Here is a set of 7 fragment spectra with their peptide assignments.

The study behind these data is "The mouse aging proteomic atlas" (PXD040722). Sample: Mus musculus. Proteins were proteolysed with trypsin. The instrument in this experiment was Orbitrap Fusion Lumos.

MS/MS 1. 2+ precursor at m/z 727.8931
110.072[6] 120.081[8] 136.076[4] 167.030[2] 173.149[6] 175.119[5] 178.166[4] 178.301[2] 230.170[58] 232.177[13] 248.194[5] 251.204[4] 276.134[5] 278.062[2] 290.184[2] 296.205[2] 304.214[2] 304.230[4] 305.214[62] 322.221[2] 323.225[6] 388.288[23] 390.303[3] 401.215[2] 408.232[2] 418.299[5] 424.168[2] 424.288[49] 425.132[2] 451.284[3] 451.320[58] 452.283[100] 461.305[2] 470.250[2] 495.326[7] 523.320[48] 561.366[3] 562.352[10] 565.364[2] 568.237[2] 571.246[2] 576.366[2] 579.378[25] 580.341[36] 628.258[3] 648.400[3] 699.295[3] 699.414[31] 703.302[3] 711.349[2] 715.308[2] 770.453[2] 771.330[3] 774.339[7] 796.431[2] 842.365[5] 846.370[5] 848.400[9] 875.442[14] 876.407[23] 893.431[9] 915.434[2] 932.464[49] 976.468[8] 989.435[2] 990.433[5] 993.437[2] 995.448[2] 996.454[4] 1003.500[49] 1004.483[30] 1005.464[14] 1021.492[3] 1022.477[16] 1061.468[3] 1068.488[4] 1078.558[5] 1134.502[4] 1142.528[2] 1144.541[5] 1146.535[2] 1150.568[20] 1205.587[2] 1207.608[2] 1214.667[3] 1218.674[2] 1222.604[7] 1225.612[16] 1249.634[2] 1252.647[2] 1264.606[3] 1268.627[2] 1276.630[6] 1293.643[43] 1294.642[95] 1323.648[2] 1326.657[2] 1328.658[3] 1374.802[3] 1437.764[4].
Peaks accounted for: 451.32 (y1 +K[+304.2071]) | 579.38 (y2 +Q) | 875.44 (y4 +FC[+45.9877]) | 932.46 (y5 +G) | 1003.50 (y6 +A) | 452.28 (b1 +[+304.2071]-F) | 523.32 (b2 +A) | 580.34 (b3 +G) | 876.41 (b5 +FC[+45.9877]) | 561.37 (y2-H2O) | 562.35 (y2-NH3) | 711.35 (y3-NH3) | 915.43 (y5-NH3) | 424.29 (a1) | 495.33 (a2) | 276.13 (internal AGF) | 278.06 (internal C[+45.9877]Q) | 425.13 (internal FC[+45.9877]Q) | 120.08 (immonium F) | 305.21 (intact tag)
Plausible peptides:
  [+304.2071]-FAGFC[+45.9877]QK[+304.2071] (prob. 90%)
Taxon: Mus musculus

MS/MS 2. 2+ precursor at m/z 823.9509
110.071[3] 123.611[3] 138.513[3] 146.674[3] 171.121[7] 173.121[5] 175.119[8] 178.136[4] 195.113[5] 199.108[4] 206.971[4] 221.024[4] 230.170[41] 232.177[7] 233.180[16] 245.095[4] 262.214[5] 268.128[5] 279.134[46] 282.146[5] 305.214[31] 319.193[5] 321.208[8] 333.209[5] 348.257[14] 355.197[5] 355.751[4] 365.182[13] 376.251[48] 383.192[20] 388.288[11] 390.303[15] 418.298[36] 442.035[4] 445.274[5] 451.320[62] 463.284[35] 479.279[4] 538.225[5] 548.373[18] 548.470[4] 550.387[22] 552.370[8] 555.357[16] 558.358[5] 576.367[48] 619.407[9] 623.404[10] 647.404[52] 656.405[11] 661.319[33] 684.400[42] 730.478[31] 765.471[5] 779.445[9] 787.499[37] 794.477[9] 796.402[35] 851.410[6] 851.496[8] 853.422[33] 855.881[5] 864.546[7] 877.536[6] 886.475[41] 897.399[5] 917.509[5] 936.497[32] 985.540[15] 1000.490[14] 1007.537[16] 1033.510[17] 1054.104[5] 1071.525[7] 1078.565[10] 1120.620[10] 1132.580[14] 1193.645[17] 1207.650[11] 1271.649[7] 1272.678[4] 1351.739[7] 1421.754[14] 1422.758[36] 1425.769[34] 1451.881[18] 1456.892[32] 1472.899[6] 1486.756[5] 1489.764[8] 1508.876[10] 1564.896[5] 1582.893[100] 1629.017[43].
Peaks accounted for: 451.32 (y1 +K[+304.2071]) | 550.39 (y2 +V) | 794.48 (y4 +PM[+15.9949]) | 851.50 (y5 +G) | 1000.49 (y6 +C[+45.9877]) | 1071.53 (y7 +A) | 1271.65 (y9 +SL) | 376.25 (b1 +[+304.2071]-A) | 463.28 (b2 +S) | 576.37 (b3 +L) | 647.40 (b4 +A) | 796.40 (b5 +C[+45.9877]) | 853.42 (b6 +G) | 730.48 (y4-CH4SO) | 787.50 (y5-CH4SO) | 936.50 (y6-CH4SO) | 1007.54 (y7-CH4SO) | 1120.62 (y8-CH4SO) | 1207.65 (y9-CH4SO) | 445.27 (b2-H2O) | 558.36 (b3-H2O) | 1033.51 (b8-CH4SO) | 1132.58 (b9-CH4SO) | 348.26 (a1) | 548.37 (a3) | 619.41 (a4) | 305.21 (intact tag)
Plausible peptides:
  [+304.2071]-ASLAC[+45.9877]GPM[+15.9949]VK[+304.2071] (prob. 90%)
Taxon: Mus musculus

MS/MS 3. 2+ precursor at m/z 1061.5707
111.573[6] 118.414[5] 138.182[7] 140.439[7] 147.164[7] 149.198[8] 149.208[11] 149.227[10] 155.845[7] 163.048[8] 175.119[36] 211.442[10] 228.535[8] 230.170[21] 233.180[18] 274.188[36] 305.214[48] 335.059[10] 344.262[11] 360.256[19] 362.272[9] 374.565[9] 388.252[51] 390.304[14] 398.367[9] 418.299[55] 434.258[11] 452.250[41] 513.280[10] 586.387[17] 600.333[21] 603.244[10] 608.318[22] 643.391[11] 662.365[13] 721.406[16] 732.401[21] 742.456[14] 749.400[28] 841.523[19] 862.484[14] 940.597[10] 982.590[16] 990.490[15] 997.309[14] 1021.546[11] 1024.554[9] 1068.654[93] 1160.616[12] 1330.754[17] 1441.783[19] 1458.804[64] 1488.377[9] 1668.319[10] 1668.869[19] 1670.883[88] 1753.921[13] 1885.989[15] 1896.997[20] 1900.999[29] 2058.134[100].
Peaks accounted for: 175.12 (y1 +R) | 643.39 (y5) | 742.46 (y6 +V) | 841.52 (y7 +V) | 940.60 (y8 +V) | 1068.65 (y9 +Q) | 1330.75 (y11 +FD) | 1458.80 (y12 +Q) | 1670.88 (y14 +PD) | 452.25 (b1 +(+304.21)-M(+15.99)) | 513.28 (y4-NH3) | 1441.78 (y12-NH3) | 600.33 (b3-CH4SO) | 990.49 (b6-CH4SO) | 603.24 (internal PDQFD) | 305.21 (intact tag)
Plausible peptides:
  (+304.21)-M(+15.99)PDQFDQVVVLNQLR (prob. 99%)
PTMs: a TMTpro tag on the N-terminus and oxidation on M1 | Elemental formula: C87[13C]7H153N23[15N]2O28S | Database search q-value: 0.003 | Taxon: Mus musculus | Order not fixed by the main ion series: P2-D3, F5-D6, L11-L14

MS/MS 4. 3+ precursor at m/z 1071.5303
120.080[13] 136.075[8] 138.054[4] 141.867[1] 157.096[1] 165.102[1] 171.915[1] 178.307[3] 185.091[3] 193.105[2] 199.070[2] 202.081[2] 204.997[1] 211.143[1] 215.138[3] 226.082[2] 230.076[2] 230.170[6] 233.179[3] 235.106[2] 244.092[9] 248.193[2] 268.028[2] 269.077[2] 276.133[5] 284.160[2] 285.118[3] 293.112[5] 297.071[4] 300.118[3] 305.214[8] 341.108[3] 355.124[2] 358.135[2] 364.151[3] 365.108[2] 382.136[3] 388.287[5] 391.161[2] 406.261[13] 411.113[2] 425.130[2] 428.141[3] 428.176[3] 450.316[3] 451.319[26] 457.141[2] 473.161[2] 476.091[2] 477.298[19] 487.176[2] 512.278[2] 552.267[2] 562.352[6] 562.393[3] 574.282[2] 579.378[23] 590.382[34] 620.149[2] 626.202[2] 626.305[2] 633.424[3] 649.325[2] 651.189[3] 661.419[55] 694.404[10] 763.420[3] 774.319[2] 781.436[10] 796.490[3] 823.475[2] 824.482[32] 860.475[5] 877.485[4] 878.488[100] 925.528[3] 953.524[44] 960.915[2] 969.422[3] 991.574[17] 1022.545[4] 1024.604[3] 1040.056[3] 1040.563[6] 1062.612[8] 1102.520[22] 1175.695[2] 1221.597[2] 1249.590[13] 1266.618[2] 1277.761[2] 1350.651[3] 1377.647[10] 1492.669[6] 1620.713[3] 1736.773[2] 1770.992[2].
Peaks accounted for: 451.32 (y1 +K[+304.2071]) | 579.38 (y2 +Q) | 694.40 (y3 +D) | 781.44 (y4 +S) | 878.49 (y5 +P) | 991.57 (y6 +L) | 1062.61 (y7 +A) | 1175.70 (y8 +L) | 406.26 (b1 +[+304.2071]-T) | 477.30 (b2 +A) | 590.38 (b3 +L) | 661.42 (b4 +A) | 824.48 (b5 +Y) | 953.52 (b6 +E) | 1102.52 (b7 +C[+45.9877]) | 1249.59 (b8 +F) | 1377.65 (b9 +Q) | 1492.67 (b10 +D) | 562.35 (y2-NH3) | 763.42 (y4-H2O) | 860.48 (y5-H2O) | 633.42 (a4) | 796.49 (a5) | 925.53 (a6) | 1221.60 (a8) | 157.10 (internal PS-CO) | 185.09 (internal PS) | 202.08 (internal NS) | 211.14 (internal LP) | 215.14 (internal TL) | 230.08 (internal DN) | 235.11 (internal AY) | 244.09 (internal QD) | 269.08 (internal C[+45.9877]F-CO) | 276.13 (internal FQ) | 293.11 (internal YE) | 297.07 (internal C[+45.9877]F) | 300.12 (internal PSD) | 358.14 (internal QDN) | 364.15 (internal AYE) | 391.16 (internal FQD) | 425.13 (internal C[+45.9877]FQ) | 428.18 (internal PSDQ) | 473.16 (internal DQDN) | 487.18 (internal QDQD) | 120.08 (immonium F) | 136.08 (immonium Y) | 305.21 (intact tag)
Plausible peptides:
  [+304.2071]-TALAYEC[+45.9877]FQDQDNSTLALPSDQK[+304.2071] (prob. 90%)
Taxon: Mus musculus

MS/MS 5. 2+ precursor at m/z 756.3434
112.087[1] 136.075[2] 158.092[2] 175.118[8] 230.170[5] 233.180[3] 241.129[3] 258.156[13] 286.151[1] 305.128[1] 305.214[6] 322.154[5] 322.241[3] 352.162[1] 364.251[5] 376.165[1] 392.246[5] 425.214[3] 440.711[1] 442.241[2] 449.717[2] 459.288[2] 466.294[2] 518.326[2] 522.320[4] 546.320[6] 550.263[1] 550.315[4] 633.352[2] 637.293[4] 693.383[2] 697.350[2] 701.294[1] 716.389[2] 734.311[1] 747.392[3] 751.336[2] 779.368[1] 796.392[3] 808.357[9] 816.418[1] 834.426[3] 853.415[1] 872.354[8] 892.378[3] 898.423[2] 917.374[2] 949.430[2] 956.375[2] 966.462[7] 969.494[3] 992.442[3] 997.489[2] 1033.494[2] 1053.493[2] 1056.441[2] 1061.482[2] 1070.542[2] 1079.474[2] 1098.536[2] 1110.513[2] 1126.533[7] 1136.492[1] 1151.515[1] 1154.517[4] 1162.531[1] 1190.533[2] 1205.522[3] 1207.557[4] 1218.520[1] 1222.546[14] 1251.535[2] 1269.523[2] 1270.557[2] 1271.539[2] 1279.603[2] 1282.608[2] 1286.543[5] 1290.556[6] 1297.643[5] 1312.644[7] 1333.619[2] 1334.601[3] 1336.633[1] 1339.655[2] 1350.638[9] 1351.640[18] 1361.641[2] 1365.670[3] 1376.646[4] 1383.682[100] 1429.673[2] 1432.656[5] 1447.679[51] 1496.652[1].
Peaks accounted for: 175.12 (y1 +R) | 322.15 (y2 +M(+15.99)) | 701.29 (y5 +SYE) | 392.25 (b1 +(+304.21)-S) | 550.32 (b3 +GT) | 697.35 (b4 +M(+15.99)) | 898.42 (b6 +NS) | 1061.48 (b7 +Y) | 1190.53 (b8 +E) | 158.09 (y1-NH3) | 258.16 (y2-CH4SO) | 305.13 (y2-NH3) | 550.26 (y4-CH4SO) | 637.29 (y5-CH4SO) | 751.34 (y6-CH4SO) | 1056.44 (y9-CH4SO) | 633.35 (b4-CH4SO) | 747.39 (b5-CH4SO) | 834.43 (b6-CH4SO) | 997.49 (b7-CH4SO) | 1126.53 (b8-CH4SO) | 364.25 (a1) | 522.32 (a3) | 1033.49 (a7) | 1162.53 (a8) | 112.09 (immonium R-NH3) | 136.08 (immonium Y) | 305.21 (intact tag)
Plausible peptides:
  (+304.21)-SGTM(+15.99)NSYEM(+15.99)R (prob. 90%)
PTMs: a TMTpro tag on the N-terminus, oxidation on M4 and oxidation on M9 | Elemental formula: C54[13C]7H99N15[15N]2O23S2 | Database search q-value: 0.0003 | Taxon: Mus musculus | Order not fixed by the main ion series: G2-T3

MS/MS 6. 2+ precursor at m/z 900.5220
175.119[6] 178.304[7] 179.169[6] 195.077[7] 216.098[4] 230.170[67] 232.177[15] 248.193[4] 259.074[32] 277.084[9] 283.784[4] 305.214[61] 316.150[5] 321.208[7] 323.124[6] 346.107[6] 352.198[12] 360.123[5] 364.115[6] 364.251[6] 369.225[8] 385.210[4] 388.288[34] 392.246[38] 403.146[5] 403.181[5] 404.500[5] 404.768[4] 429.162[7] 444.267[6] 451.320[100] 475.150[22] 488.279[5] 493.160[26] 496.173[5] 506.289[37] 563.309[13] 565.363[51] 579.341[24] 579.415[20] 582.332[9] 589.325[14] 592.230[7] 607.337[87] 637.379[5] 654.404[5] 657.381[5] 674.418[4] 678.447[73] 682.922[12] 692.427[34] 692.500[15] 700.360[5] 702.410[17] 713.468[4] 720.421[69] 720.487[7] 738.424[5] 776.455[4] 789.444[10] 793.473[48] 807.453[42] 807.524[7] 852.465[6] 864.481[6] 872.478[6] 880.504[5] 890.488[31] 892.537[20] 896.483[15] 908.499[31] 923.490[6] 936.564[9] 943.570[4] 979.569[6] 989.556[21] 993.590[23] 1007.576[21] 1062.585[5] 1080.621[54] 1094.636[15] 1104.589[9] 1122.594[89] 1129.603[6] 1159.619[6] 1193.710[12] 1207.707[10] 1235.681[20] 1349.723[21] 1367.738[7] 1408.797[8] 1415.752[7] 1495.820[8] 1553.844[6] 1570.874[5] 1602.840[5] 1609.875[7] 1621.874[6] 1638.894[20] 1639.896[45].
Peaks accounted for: 451.32 (y1 +K(+304.21)) | 565.36 (y2 +N) | 678.45 (y3 +L) | 793.47 (y4 +D) | 892.54 (y5 +V) | 993.59 (y6 +T) | 1080.62 (y7 +S) | 1193.71 (y8 +I) | 1408.80 (y10 +NT) | 392.25 (b1 +(+304.21)-S) | 506.29 (b2 +N) | 607.34 (b3 +T) | 720.42 (b4 +I) | 807.45 (b5 +S) | 908.50 (b6 +T) | 1007.58 (b7 +V) | 1122.59 (b8 +D) | 1235.68 (b9 +L) | 1349.72 (b10 +N) | 488.28 (b2-H2O) | 589.33 (b3-H2O) | 702.41 (b4-H2O) | 789.44 (b5-H2O) | 890.49 (b6-H2O) | 989.56 (b7-H2O) | 1104.59 (b8-H2O) | 364.25 (a1) | 579.34 (a3) | 692.43 (a4) | 880.50 (a6) | 979.57 (a7) | 216.10 (internal NT) | 316.15 (internal TVD) | 403.18 (internal STVD) | 305.21 (intact tag)
Plausible peptides:
  (+304.21)-SNTISTVDLNK(+304.21) (prob. 99%)
PTMs: a TMTpro tag on the N-terminus and a TMTpro tag on K11 | Elemental formula: C65[13C]14H136N16[15N]4O26 | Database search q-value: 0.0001 | Taxon: Mus musculus | Order not fixed by the main ion series: none

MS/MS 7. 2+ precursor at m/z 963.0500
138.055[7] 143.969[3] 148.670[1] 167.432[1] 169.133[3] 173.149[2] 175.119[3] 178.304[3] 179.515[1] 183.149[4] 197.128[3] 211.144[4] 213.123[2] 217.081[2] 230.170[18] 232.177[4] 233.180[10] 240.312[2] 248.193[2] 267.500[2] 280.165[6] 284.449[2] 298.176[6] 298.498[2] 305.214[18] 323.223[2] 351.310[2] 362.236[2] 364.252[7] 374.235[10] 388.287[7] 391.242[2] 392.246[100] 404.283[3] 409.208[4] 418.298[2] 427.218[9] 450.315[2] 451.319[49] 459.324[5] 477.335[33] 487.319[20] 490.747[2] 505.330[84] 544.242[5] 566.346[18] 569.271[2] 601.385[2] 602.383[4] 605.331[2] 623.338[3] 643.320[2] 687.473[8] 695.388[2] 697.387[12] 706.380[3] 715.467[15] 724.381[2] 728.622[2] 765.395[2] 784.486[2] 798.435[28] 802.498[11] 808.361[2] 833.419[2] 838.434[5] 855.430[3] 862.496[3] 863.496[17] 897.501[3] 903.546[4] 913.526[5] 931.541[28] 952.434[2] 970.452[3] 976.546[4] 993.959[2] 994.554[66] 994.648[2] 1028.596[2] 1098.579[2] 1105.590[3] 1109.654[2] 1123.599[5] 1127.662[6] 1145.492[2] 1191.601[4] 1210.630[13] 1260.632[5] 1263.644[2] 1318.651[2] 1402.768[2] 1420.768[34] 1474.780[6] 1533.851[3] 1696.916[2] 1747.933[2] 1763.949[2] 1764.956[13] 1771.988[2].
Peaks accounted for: 451.32 (y1 +K(+304.21)) | 566.35 (y2 +D) | 697.39 (y3 +M) | 798.44 (y4 +T) | 897.50 (y5 +V) | 994.55 (y6 +P) | 1123.60 (y7 +E) | 1210.63 (y8 +S) | 1420.77 (y10 +PL) | 1533.85 (y11 +I) | 392.25 (b1 +(+304.21)-S) | 505.33 (b2 +I) | 602.38 (b3 +P) | 715.47 (b4 +L) | 802.50 (b5 +S) | 931.54 (b6 +E) | 1028.60 (b7 +P) | 1127.66 (b8 +V) | 1474.78 (b11 +TMD) | 976.55 (y6-H2O) | 1105.59 (y7-H2O) | 1402.77 (y10-H2O) | 487.32 (b2-H2O) | 784.49 (b5-H2O) | 913.53 (b6-H2O) | 1109.65 (b8-H2O) | 364.25 (a1) | 477.34 (a2) | 687.47 (a4) | 903.55 (a6) | 169.13 (internal PV-CO) | 183.15 (internal IP-CO) | 197.13 (internal PV) | 211.14 (internal IP) | 217.08 (internal SE) | 280.17 (internal PLS-H2O) | 298.18 (internal PLS) | 427.22 (internal PLSE) | 544.24 (internal PVTMD) | 623.34 (internal PLSEPV) | 305.21 (intact tag)
Plausible peptides:
  (+304.21)-SIPLSEPVTMDK(+304.21) (prob. 99%)
PTMs: a TMTpro tag on the N-terminus and a TMTpro tag on K12 | Elemental formula: C73[13C]14H147N15[15N]4O26S | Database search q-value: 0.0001 | Taxon: Mus musculus | Order not fixed by the main ion series: none